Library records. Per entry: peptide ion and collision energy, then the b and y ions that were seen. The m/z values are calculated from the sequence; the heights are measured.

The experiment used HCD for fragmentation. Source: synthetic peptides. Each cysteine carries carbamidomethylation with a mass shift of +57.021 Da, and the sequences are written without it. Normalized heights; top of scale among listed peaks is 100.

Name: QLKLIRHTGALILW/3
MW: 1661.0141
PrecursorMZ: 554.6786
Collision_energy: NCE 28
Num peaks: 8
205.0972 67 y1
242.1499 2 b2
318.1812 27 y2
495.8140 1 b8++
559.8433 12 b10++
616.3853 76 b11++
672.9274 100 b12++
729.4694 50 b13++

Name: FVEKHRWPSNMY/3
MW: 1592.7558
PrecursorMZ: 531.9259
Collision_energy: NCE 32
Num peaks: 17
182.0812 51 y1
247.1441 13 b2
313.1216 5 y2
376.1867 4 b3
492.2641 3 b7++
504.2816 3 b4
540.7905 3 b8++
584.3065 9 b9++
609.7955 1 y9++
641.3280 100 b10++
674.3168 4 y10++
706.8483 19 b11++
723.8510 2 y11++
797.4417 4 b6
983.5210 5 b7
1090.4888 2 y8
1281.6487 2 b10

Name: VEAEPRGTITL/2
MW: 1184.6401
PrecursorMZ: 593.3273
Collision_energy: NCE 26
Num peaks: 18
132.1019 12 y1
229.1183 63 b2
233.1496 42 y2
300.1554 16 b3
379.2320 1 y7++
420.7141 2 b8++
429.1980 10 b4
477.2562 4 b9++
479.2718 3 y9++
527.7800 11 b10++
543.7931 2 y10++
757.4567 59 y7
840.4210 8 b8
886.4993 15 y8
953.5051 51 b9
957.5364 100 y9
1054.5527 16 b10
1086.5790 17 y10

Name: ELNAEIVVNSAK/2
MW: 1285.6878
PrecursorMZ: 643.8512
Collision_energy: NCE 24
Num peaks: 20
147.1128 3 y1
218.1499 4 y2
243.1339 24 b2
305.1819 8 y3
357.1768 21 b3
419.2249 24 y4
428.2140 19 b4
465.7664 2 y9++
518.2933 44 y5
522.7878 11 y10++
557.2566 16 b5
579.3299 3 y11++
617.3617 91 y6
670.3406 9 b6
730.4457 100 y7
769.4091 5 b7
859.4883 80 y8
868.4775 2 b8
930.5255 44 y9
1044.5684 57 y10

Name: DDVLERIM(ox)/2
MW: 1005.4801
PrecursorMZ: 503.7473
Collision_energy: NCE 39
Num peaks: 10
166.0532 16 y1
231.0612 59 b2
279.1373 10 y2
330.1296 18 b3
339.1862 2 y5++
435.2384 19 y3
564.2810 75 y4
677.3651 100 y5
728.3574 7 b6
776.4335 14 y6

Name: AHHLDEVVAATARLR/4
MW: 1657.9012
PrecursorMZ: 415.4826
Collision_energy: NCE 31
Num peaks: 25
175.1190 7 y1
209.1033 4 b2
286.5154 1 y8+++
287.6403 16 b5++
288.2030 2 y2
308.6981 3 y5++
344.2166 17 y6++
346.1622 14 b3
352.1616 13 b6++
379.7352 81 y7++
401.6957 4 b7++
429.2694 100 y8++
459.2463 4 b4
478.8036 19 y9++
484.2757 3 y13+++
529.9620 2 y14+++
543.3250 10 y10++
574.2732 8 b5
600.8384 5 y11++
616.3889 1 y5
657.3804 2 y12++
687.4260 2 y6
703.3158 17 b6
758.4631 2 y7
802.3842 5 b7

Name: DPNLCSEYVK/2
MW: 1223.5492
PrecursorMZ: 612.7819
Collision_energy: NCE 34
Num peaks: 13
147.1128 100 y1
213.0870 33 b2
246.1812 30 y2
327.1299 42 b3
393.1786 4 y6++
409.2445 31 y3
440.2140 22 b4
538.2871 15 y4
555.2684 22 y9++
625.3192 47 y5
785.3498 93 y6
898.4339 47 y7
1012.4768 42 y8

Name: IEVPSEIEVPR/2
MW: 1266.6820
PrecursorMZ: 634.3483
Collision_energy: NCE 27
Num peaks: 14
243.1339 100 b2
272.1717 5 y2
342.2024 16 b3
371.2401 3 y3
463.7507 65 y8++
500.2827 4 y4
513.2849 24 y9++
613.3668 5 y5
655.3297 1 b6
742.4094 3 y6
829.4414 6 y7
926.4942 63 y8
1025.5626 8 y9
1154.6052 2 y10

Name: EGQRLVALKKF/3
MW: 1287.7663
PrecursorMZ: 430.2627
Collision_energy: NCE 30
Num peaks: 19
166.0863 13 y1
268.1837 10 y4++
292.6612 6 b5++
294.1812 73 y2
303.7023 25 y5++
342.1954 4 b6++
353.2365 4 y6++
422.2762 40 y3
471.2310 10 b4
487.8291 8 y8++
535.3602 25 y4
551.8584 8 y9++
562.3510 38 b10++
580.3691 29 y10++
584.3151 19 b5
606.3973 100 y5
683.3835 6 b6
705.4658 13 y6
754.4206 4 b7

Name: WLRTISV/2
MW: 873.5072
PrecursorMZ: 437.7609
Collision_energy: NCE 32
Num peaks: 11
118.0863 41 y1
205.1183 56 y2
279.1634 4 b4++
300.1707 3 b2
335.7054 2 b5++
456.2718 11 b3
557.3195 34 b4
575.3511 50 y5
670.4035 36 b5
688.4352 100 y6
757.4355 29 b6